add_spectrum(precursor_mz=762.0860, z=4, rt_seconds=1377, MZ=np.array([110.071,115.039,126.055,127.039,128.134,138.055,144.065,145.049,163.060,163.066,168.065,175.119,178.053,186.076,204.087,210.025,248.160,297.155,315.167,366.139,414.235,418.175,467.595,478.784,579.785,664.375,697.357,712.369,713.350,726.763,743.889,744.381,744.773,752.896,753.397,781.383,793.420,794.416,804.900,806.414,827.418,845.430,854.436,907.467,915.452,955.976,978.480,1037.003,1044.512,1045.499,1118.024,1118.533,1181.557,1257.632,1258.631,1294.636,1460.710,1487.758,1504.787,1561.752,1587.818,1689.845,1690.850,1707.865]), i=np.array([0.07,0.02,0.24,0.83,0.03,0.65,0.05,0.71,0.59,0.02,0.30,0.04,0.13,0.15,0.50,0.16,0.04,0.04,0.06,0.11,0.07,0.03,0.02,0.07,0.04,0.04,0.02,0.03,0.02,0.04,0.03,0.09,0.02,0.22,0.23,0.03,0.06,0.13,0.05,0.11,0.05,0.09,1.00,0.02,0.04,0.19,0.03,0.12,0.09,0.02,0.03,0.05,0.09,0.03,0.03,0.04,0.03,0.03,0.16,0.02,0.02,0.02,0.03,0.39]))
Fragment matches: [(248.16, "y2"), (712.37, "y7"), (978.48, "y9"), (315.17, "b3"), (414.24, "b4"), (664.38, "b6"), (793.42, "b7"), (907.47, "b9"), (1044.51, "b10"), (579.79, "b11++"), (1257.63, "b12"), (297.16, "b3-H2O"), (138.06, "HexNAc fragment oxonium"), (144.07, "HexNAc fragment oxonium"), (168.07, "HexNAc-2H2O oxonium"), (186.08, "HexNAc-H2O oxonium"), (204.09, "HexNAc oxonium"), (366.14, "HexHexNAc oxonium"), (752.90, "Y0++"), (854.44, "Y1++"), (955.98, "Y2++"), (1037.00, "Y3++"), (1118.02, "Y4++"), (1504.79, "Y0"), (1707.87, "Y1"), (110.07, "imm H"), (753.40, "Y0++ isotope"), (1118.53, "Y4++ isotope"), (1258.63, "b12 isotope")]
ID: VSQVLHEGGHN(+1540.53)VTK
Chance of being right: 90%
Not ruled out: none in contention
Elemental formula: C122H201N23O66
Theoretical neutral mass: 3044.3079 Da
Share of listed intensity explained: 55%
Neutral mass: 3044.315 Da

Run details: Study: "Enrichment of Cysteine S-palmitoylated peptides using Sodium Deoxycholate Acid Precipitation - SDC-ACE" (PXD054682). Species in the dataset: Acyrthosiphon pisum and Mus musculus. Experimental condition: material: tissue membrane protein fraction (pooled TMT mix of six tissues); tmt channels: kidney, heart, brain, liver, brown adipose tissue, white adipose tissue (2 replicates each), tissue mixture; extract: SDC-ACE enriched de-palmitoylated peptides; method: TMTpro labelling, high pH RP fractionation, Orbitrap Exploris 480, HCD; fraction: high pH fraction 03. The peptides come from proteins digested with trypsin. Fragmentation used: HCD.